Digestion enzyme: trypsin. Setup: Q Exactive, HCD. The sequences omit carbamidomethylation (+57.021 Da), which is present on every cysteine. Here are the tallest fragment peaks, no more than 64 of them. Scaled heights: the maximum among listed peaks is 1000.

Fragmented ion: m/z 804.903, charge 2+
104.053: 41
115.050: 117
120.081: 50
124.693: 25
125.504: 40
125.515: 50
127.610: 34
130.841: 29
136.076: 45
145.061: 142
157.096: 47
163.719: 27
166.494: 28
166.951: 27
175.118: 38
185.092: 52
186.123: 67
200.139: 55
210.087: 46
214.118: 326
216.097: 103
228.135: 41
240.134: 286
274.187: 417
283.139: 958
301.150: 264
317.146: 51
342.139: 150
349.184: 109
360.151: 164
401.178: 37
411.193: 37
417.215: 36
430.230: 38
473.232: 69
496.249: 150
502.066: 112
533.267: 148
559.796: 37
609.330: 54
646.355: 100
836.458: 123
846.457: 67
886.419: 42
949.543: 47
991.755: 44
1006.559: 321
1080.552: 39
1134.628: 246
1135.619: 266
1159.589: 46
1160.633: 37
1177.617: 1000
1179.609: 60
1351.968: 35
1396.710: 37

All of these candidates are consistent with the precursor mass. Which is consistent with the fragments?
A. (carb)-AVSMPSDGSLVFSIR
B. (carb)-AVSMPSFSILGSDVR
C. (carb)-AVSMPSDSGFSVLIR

B
Matches (b and y ions) = 6 for A, 8 for B and 6 for C.

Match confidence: 90%
Peak assignments: 104.053 = imm(M), 115.050 = b1, 120.081 = imm(F), 145.061 = internal GS, 157.096 = internal PS-CO, 175.118 = y1, 185.092 = internal PS, 186.123 = a2, 214.118 = b2, 274.187 = y2, 283.139 = b3-H2O, 301.150 = b3, 533.267 = y5, 646.355 = y6, 1177.617 = y11